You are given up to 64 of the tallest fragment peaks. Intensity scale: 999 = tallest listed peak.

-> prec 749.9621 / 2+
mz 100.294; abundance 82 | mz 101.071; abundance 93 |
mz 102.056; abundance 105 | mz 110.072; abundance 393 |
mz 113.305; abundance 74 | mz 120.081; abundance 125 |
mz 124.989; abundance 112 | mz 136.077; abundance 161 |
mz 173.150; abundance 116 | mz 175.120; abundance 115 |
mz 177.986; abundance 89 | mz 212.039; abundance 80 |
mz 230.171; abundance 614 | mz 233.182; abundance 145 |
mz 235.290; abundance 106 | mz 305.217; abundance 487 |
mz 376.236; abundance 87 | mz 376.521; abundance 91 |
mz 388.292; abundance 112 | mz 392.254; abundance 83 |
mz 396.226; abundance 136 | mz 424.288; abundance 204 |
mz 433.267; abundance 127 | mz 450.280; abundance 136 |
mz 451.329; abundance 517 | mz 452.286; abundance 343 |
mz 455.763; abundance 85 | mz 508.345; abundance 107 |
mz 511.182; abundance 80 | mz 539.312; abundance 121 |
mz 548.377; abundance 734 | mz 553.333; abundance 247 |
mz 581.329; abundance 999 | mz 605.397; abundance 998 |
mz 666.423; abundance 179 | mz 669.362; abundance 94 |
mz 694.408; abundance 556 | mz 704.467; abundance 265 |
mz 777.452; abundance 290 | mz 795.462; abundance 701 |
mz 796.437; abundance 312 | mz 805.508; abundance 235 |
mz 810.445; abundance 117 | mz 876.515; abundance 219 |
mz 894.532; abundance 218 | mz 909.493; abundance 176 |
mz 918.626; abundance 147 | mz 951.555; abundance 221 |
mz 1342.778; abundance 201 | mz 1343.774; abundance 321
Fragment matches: {"y2 +PK(+304.21)": 548.377, "y3 +G": 605.397, "y4 +V": 704.467, "y5 +T": 805.508, "b1 +(+304.21)-F": 452.286, "b2 +E": 581.329, "b3 +I": 694.408, "b4 +T": 795.462, "b5 +V": 894.532, "b6 +G": 951.555, "b4-H2O": 777.452, "b5-H2O": 876.515, "a1": 424.288, "a2": 553.333, "a3": 666.423, "immonium E": 102.056, "immonium F": 120.081, "intact tag": 305.217}
Likeliest peptide: (+304.21)-FEITVGPK(+304.21) [99%]
Chemical formula: C58[13C]14H117N11[15N]4O18 | Calculated mass: 1497.9052 Da | Precursor error: +3.0 ppm | Intensity explained: 58% | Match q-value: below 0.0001 | Organism: Mus musculus

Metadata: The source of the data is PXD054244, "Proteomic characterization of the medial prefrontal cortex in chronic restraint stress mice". In terms of species, the sample is from Mus musculus. The sample: material: medial prefrontal cortex. The peptides come from proteins digested with trypsin. Measured on Orbitrap Fusion Lumos.